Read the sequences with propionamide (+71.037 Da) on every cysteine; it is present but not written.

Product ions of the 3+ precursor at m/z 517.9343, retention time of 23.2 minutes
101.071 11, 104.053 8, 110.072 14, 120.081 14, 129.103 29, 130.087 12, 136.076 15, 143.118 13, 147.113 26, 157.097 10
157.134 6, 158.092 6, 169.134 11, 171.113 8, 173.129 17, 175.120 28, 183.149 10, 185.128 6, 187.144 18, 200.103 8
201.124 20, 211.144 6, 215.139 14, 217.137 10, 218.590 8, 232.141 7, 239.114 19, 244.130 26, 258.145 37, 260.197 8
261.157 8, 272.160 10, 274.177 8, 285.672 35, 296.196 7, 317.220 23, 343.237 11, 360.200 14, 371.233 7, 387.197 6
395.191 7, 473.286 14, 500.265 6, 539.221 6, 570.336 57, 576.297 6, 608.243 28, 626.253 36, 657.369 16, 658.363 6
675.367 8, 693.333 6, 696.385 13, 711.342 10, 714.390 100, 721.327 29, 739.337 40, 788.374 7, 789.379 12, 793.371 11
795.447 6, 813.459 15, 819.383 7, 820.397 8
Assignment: THGEGGSLVGSPLQGR
Confidence in the match: 99%
Modified residues: none
Formula: C64H106N22O23
Calculated monoisotopic mass: 1550.7801 Da
Matched intensity: 66%
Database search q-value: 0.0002
Precursor neutral mass: 1550.781 Da
Order not shown by the fragments: T1-H2, G3-G6
Ion assignments: 101.071 imm(Q), 110.072 imm(H), 129.103 internal-VG-CO, 157.097 internal-VG, 158.092 y(1)-NH3, 173.129 internal-SL-CO, 175.120 y(1), 183.149 internal-PL-CO, 201.124 internal-SL, 211.144 internal-PL, 232.141 y(2), 239.114 b(2), 244.130 internal-VGS, 258.145 internal-GSL, 285.672 y(5)^2+, 360.200 y(3), 473.286 y(4), 539.221 b(6), 570.336 y(5), 608.243 b(7)-H2O, 626.253 b(7), 657.369 y(6), 696.385 y(7)-H2O, 711.342 a(8), 714.390 y(7), 721.327 b(8)-H2O, 739.337 b(8), 795.447 y(8)-H2O, 813.459 y(8), 820.397 b(9)-H2O

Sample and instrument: Cleavage enzyme: trypsin. The experiment used Q Exactive as its mass spectrometer.